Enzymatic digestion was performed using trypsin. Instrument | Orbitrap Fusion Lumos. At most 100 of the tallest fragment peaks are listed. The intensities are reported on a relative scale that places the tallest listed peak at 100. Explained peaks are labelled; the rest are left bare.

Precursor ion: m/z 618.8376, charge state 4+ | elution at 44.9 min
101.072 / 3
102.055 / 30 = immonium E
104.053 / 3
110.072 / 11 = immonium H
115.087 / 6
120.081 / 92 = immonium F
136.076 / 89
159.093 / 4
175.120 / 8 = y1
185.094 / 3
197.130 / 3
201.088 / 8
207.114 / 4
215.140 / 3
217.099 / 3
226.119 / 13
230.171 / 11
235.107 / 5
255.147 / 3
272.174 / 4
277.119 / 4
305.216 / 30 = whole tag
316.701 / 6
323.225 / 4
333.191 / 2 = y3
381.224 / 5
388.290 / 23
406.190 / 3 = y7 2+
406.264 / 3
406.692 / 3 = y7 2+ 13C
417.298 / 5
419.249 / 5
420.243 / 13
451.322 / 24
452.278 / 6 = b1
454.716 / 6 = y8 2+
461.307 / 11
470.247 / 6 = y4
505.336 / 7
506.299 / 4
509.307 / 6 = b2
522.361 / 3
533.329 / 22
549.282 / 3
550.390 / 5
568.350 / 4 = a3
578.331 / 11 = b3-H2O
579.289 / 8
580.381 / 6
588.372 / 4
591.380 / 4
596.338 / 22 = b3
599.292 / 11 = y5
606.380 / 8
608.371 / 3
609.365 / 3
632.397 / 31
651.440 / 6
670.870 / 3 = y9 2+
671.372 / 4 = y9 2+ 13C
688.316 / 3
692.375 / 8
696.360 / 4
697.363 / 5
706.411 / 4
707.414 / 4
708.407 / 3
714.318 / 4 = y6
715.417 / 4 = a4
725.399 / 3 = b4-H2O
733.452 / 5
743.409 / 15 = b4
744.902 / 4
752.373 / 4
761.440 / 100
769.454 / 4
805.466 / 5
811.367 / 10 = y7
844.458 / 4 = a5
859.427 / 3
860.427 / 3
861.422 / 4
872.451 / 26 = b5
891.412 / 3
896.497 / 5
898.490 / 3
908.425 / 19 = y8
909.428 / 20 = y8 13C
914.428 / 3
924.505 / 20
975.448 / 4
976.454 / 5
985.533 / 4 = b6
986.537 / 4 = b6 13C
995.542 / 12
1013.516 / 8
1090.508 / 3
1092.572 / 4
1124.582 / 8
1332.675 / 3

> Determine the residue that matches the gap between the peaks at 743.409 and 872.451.
For a gap of 129.042, the match is glutamate (E), with residue mass 129.043.

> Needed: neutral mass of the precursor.
Mass (neutral) 2471.321 Da, computed as (m/z − 1.00728) × 4.

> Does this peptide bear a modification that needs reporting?
Yes; a TMTpro tag on the N-terminus and a TMTpro tag on K8.

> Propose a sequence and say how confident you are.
{"[TMTpro]-FGSFEIFK[TMTpro]PPDEHTGR": "confident, 99%"}

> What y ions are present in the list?
y1, y3, y4, y5, y6, y7, y8 and y9.